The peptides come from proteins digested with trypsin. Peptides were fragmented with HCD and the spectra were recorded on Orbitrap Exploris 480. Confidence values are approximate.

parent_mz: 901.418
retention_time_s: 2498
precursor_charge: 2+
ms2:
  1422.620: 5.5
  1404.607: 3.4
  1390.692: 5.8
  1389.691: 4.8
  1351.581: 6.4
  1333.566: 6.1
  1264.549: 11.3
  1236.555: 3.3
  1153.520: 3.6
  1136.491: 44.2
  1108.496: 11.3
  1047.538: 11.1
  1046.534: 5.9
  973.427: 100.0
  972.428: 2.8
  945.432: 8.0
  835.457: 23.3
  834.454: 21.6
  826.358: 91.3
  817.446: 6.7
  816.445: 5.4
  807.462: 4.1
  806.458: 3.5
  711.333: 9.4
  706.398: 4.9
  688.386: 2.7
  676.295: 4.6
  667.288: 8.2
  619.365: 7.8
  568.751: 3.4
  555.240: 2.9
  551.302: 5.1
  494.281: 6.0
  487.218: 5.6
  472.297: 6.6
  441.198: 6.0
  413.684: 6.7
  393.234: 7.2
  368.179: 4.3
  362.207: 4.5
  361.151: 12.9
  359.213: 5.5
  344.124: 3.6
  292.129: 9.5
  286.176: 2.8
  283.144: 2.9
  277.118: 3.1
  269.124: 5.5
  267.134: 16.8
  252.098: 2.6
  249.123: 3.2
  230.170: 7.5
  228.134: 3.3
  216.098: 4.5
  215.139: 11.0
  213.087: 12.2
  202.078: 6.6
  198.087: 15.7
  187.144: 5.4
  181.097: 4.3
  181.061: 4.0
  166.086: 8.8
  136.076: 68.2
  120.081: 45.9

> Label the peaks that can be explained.
imm(F)	120.081
imm(Y)	136.076
y1	166.086
int(LT-CO)	187.144
int(QS-H2O)	198.087
int(LT)	215.139
int(QS)	216.098
whole tag	230.170
y2-H2O	249.123
y2	267.134
int(ALT)	286.176
int(YQ)	292.129
y3-H2O	362.207
b1	393.234
b2	494.281
b3	551.302
b4	711.333
b5	826.358
a6	945.432
b6	973.427
a7	1108.496
b7	1136.491
a8	1236.555
b8	1264.549
b9-H2O	1333.566
b9	1351.581
b10-H2O	1404.607
b10	1422.620

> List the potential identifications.
(tmt)-YTGC(cam)DFYQSALTF (near certain)

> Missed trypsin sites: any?
No missed cleavages.